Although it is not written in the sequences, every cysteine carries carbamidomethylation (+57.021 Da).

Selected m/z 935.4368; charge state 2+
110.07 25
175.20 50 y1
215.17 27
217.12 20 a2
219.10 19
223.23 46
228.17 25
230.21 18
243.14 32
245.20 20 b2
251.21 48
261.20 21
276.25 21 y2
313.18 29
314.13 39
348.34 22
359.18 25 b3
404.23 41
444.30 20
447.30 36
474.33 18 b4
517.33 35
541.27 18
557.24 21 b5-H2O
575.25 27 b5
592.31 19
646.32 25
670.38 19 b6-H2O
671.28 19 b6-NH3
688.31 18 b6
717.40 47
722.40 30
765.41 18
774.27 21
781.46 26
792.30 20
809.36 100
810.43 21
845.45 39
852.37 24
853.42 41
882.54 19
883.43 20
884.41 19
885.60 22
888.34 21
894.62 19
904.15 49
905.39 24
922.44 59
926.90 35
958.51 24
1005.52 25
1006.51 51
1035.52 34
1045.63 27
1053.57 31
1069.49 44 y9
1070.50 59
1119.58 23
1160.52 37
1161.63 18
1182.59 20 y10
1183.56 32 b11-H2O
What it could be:
1. DENDTLLGQNTFVM(ox)TR | 0.99
Molecular formula: C77H124N22O30S; Calculated mass: 1868.8574 Da; Mass error: +0.9 ppm; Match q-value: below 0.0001; Source protein: Putative virion structural protein 2 (SPN3US_0048, G5DEE1); Protein positions: 215-230; Protein's organism: Salmonella phage

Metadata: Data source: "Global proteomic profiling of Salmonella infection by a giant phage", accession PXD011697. The sample comes from Salmonella phage SPN3US. Digestion of the proteins employed trypsin. Measurements were performed with Orbitrap Fusion Lumos as the instrument. Expect fragment mass errors of up to 0.5 m/z.